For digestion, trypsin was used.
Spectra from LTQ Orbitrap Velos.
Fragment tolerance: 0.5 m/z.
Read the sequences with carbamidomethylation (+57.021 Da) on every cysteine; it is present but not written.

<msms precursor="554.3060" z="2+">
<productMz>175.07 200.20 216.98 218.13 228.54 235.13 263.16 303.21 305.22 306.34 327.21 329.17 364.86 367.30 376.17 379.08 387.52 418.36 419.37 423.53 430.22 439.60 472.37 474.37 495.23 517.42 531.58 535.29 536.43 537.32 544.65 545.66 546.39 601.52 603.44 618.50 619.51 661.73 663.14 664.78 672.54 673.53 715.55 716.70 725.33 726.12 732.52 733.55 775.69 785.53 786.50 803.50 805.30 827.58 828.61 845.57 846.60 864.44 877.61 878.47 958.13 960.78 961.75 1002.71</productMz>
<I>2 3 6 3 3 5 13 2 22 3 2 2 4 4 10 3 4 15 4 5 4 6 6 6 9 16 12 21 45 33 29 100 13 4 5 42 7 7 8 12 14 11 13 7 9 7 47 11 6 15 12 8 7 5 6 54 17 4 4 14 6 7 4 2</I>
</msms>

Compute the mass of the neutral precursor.
Mass (neutral) 1106.597 Da, computed as (m/z − 1.00728) × 2.

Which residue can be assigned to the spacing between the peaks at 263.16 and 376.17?
The distance between the peaks is 113.01, which fits the residue mass of leucine or isoleucine (L/I), 113.08.

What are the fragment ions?
y3	305.22
y4	418.36
y5	517.42
y6	618.50
y7	732.52
y8	845.57
b2	263.16
b3	376.17
b7	803.50
y2-H2O	200.20
y7-NH3	715.55
y8-H2O	827.58
y8-NH3	828.61
b7-H2O	785.53
a2	235.13
p-H2O²⁺	545.66
y4 M+1	419.37
y6 M+1	619.51
y7-NH3 M+1	716.70
y7 M+1	733.55
y8 M+1	846.60

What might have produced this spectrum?
FDLNTVISAK
Certainty: 99%

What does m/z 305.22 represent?
m/z 305.22, ion y3, the last 3 residues (SAK), charge 1+.

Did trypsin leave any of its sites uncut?
None.

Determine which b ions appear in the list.
b2, b3 and b7.